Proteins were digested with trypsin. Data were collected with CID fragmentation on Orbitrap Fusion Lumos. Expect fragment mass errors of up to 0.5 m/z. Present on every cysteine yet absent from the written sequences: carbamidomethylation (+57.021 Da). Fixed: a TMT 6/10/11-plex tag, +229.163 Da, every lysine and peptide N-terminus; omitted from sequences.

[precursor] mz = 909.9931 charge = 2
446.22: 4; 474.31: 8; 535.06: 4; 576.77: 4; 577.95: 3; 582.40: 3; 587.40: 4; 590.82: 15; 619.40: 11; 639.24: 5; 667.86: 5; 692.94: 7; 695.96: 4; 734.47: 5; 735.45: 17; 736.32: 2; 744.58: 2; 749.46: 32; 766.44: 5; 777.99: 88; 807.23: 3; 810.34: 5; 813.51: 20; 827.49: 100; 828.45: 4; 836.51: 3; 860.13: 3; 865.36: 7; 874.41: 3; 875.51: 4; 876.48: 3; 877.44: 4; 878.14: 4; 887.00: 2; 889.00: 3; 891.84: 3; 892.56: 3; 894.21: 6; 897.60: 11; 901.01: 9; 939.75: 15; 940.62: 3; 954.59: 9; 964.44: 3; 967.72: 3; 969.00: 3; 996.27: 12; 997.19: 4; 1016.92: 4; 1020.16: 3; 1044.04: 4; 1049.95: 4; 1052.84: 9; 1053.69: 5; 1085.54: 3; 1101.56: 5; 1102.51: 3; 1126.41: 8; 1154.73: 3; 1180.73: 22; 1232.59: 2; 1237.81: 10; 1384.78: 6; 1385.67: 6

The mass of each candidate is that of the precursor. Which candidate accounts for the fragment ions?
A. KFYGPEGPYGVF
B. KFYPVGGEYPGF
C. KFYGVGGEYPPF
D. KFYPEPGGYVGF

KFYGPEGPYGVF, choice A. Matches among the b and y ions: 17 for A, 6 for B, 10 for C and 10 for D.

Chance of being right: 0.99
Peaks accounted for: y5 at 582.40 | y6 at 639.24 | y8 at 865.36 | y10 at 1085.54 | y11 at 1232.59 | b1 at 587.40 | b2 at 734.47 | b3 at 897.60 | b4 at 954.59 | b6 at 1180.73 | b6^2+ at 590.82 | b7 at 1237.81 | b7^2+ at 619.40 | b9^2+ at 749.46 | b10^2+ at 777.99 | b11^2+ at 827.49 | precursor-H2O^2+ at 901.01